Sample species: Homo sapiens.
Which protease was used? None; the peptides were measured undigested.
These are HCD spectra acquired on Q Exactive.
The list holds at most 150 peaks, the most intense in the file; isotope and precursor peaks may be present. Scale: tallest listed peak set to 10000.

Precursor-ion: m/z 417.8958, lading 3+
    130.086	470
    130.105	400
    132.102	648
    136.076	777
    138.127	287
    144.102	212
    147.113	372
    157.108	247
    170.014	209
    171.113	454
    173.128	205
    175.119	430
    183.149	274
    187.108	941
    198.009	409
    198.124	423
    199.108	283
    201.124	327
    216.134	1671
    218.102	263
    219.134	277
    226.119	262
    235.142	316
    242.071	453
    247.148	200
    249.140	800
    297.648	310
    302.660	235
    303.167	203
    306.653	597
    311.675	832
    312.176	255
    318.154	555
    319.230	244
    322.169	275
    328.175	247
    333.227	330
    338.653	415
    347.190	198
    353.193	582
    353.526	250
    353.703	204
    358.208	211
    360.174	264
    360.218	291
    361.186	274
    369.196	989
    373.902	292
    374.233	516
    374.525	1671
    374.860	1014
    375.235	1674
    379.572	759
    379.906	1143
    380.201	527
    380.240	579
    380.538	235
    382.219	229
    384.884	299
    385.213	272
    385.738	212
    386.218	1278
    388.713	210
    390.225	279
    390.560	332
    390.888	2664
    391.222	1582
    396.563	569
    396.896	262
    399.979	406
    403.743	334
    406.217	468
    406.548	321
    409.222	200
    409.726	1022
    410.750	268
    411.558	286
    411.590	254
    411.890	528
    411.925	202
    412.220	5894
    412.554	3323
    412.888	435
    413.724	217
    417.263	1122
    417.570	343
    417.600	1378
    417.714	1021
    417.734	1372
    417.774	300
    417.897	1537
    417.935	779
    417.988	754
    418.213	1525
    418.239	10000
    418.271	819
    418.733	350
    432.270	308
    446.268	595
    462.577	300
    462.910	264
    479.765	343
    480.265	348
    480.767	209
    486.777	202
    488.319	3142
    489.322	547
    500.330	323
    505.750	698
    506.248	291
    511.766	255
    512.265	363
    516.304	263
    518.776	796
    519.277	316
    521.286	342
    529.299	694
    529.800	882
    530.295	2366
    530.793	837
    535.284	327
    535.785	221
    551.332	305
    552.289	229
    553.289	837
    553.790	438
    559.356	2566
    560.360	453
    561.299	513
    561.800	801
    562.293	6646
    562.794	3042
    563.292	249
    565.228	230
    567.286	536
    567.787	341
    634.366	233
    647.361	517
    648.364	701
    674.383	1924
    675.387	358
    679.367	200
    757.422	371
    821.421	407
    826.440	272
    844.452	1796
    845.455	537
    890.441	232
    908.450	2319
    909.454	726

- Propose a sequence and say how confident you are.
  KSKSM(+15.99)DAIRSL (0.99)

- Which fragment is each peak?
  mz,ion
562.293,y10^2+
412.220,parent-17^3+
412.554,parent-17^3+ 13C
488.319,y4
562.794,y10^2+ 13C
559.356,y5
530.295,y10-64^2+
908.450,y8
674.383,y6
844.452,y8-64
375.235,y3
216.134,b2
417.897,parent^3+
530.793,y10-64^2+ 13C
553.289,y10-18^2+
518.776,y9^2+
909.454,y8 13C
132.102,y1
396.563,parent-64^3+
489.322,y4 13C
845.455,y8-64 13C
411.890,parent-18^3+
560.360,y5 13C
553.790,y10-18^2+ 13C
412.888,parent-17^3+ 13C2
198.124,b2-18
338.653,b6-17^2+
821.421,y7
757.422,y7-64
675.387,y6 13C
201.124,y2-18
519.277,y9^2+ 13C
199.108,b2-17
219.134,y2
396.896,parent-64^3+ 13C
563.292,y10^2+ 13C2
890.441,y8-18
358.208,y3-17
303.167,SKS internal
486.777,y9-64^2+

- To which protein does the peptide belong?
  ATP-dependent RNA helicase DDX50 (DDX50, Q9BQ39), residues 524 to 534.

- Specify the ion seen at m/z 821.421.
  m/z: 821.421 | Ion: y7 | Description: the last 7 residues (MDAIRSL), charge 1+

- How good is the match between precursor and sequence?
  The expected m/z is 417.8957, making the error +0.2 ppm.